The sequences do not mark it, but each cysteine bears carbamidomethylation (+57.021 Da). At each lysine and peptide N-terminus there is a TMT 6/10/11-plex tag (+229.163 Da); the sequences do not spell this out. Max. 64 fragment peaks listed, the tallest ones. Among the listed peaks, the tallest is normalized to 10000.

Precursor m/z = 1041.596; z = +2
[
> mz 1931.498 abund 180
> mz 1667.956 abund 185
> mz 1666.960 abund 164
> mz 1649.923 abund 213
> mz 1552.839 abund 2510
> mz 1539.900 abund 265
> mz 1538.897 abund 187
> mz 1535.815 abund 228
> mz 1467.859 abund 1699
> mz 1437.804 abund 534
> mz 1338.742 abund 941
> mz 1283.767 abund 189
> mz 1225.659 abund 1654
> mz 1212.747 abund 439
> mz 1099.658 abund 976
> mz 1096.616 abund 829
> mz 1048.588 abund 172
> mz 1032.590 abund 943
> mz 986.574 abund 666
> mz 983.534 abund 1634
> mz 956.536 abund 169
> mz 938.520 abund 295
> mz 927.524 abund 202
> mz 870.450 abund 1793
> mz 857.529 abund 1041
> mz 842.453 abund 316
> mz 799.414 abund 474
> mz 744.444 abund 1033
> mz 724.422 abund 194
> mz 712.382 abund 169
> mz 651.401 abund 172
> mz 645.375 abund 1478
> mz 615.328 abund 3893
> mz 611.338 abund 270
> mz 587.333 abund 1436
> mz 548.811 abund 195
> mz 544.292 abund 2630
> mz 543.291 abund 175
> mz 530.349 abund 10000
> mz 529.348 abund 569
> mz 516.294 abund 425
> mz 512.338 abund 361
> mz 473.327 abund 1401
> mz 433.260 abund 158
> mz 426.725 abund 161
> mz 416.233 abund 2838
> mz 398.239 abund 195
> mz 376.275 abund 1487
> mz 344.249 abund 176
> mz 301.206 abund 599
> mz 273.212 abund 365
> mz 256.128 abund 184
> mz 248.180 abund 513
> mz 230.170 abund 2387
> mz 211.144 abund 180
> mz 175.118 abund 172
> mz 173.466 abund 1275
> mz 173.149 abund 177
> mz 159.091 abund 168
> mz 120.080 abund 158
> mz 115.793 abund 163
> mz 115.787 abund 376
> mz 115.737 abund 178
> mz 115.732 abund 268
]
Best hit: ADQAPSAILELVDGPK
P(correct): 99%
Alternatives: none
Formula: C87[13C]8H158N20[15N]2O29
Monoisotopic mass: 2081.1774 Da
Share of listed intensity explained: 88%
Bonds covered: 15 of 15
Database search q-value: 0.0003
Organism: Chaetomium thermophilum
Neutral mass: 2081.177 Da
Stretches of unproven order: none
Peak labels:
ion	m/z
y1	376.275
y2	473.327
y3	530.349
y4	645.375
y5	744.444
y6	857.529
y7	986.574
y8	1099.658
y9	1212.747
y10	1283.767
y12	1467.859
y13	1538.897
y14	1666.960
b1	301.206
b2	416.233
b3	544.292
b4	615.328
b5	712.382
b6	799.414
b7	870.450
b8	983.534
b9	1096.616
b10	1225.659
b11	1338.742
b12	1437.804
b13	1552.839
y3-H2O	512.338
y14-NH3	1649.923
b13-NH3	1535.815
a1	273.212
a3	516.294
a4	587.333
a7	842.453
precursor-H2O^2+	1032.590
internal-APS	256.128
internal-PSAILE	611.338
tag ion	230.170
y13 M+1	1539.900
y14 M+1	1667.956

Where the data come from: The material is from Thermochaetoides thermophila. Recorded for this sample: strain: CGMCC 3.17990; material: mycelium; medium: CCM medium; time: 3 days growth; temperature: 30, 50 and 55 °C mixed in one TMT set; fraction: 17. Digestion of the proteins employed trypsin. Measured on Q Exactive Plus (HCD).